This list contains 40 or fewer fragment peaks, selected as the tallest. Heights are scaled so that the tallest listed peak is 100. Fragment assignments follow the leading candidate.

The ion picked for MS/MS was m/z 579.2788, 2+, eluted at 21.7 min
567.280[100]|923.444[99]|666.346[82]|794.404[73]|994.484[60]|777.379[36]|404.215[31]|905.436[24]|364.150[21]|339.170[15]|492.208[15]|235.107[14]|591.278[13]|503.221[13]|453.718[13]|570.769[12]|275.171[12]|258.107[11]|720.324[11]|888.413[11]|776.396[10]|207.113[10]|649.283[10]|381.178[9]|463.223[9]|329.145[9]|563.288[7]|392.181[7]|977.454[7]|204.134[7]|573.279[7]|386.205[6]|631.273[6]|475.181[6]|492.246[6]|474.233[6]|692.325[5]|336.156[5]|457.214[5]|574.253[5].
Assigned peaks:
567.28 → y5
923.44 → y8
666.35 → y6
794.40 → y7
994.48 → y9
777.38 → y7-17
404.22 → y4
905.44 → y8-18
364.15 → b3
492.21 → b4
235.11 → b2
591.28 → b5
453.72 → y8-17^2
570.77 → p-17^2
275.17 → y3
258.11 → EQ internal
776.40 → y7-18
207.11 → a2
329.15 → AEQ internal
392.18 → VYE internal
977.45 → y9-17
204.13 → y2
386.21 → y4-18
475.18 → b4-17
336.16 → a3
574.25 → b5-17
Possible sequences:
#1 YAEQVYEAGK, probability 0.99
Modified residues: none; Molecular formula: C52H76N12O18; Calculated mass: 1156.5401 Da; Intensity explained: 85%; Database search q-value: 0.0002; Precursor neutral mass: 1156.543 Da

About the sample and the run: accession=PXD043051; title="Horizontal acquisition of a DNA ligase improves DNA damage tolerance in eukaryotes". The sample originates from Adineta vaga. The sample: material: whole animal soluble protein extract. Digest: trypsin. What were the spectra measured on? timsTOF Pro.